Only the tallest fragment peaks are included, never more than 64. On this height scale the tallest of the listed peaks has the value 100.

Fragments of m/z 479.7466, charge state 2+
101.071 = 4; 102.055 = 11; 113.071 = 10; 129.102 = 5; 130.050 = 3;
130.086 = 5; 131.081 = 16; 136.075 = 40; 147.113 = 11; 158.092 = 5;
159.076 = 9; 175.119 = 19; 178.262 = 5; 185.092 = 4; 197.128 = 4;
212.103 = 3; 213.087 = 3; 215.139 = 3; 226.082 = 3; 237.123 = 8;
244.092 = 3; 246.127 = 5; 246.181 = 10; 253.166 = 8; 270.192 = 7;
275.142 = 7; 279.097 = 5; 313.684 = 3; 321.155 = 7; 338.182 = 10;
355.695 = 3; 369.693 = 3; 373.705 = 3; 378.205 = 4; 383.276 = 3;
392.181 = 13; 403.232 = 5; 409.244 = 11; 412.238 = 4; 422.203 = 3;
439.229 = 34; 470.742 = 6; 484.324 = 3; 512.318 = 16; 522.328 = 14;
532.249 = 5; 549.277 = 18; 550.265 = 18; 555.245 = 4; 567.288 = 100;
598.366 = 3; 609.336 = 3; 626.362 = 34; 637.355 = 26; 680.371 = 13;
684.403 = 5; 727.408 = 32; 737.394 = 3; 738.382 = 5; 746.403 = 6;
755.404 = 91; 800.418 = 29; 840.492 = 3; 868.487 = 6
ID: GTYDIYVK (almost certain)
Monoisotopic mass: 957.4807 Da
Protein: Protein kinase cAMP-dependent type II regulatory subunit beta (PRKAR2B, A0A096NGU8)
Location: 200-207
Measured neutral mass: 957.479 Da
Stretches of unproven order: G1-T2
Annotation: 147.113 = y1, 246.181 = y2, 409.244 = y3, 522.328 = y4, 637.355 = y5, 800.418 = y6, 159.076 = b2, 129.102 = y1-18, 130.086 = y1-17, 131.081 = a2, 470.742 = precursor-18(2+), 392.181 = int(YDI), 555.245 = int(YDIY), 136.075 = imm Y

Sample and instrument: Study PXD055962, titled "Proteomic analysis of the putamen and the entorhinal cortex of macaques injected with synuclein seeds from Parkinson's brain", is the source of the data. Sample conditions: organism: Papio (baboon). Protease: trypsin. How were the spectra acquired? On Orbitrap Fusion Lumos, using HCD.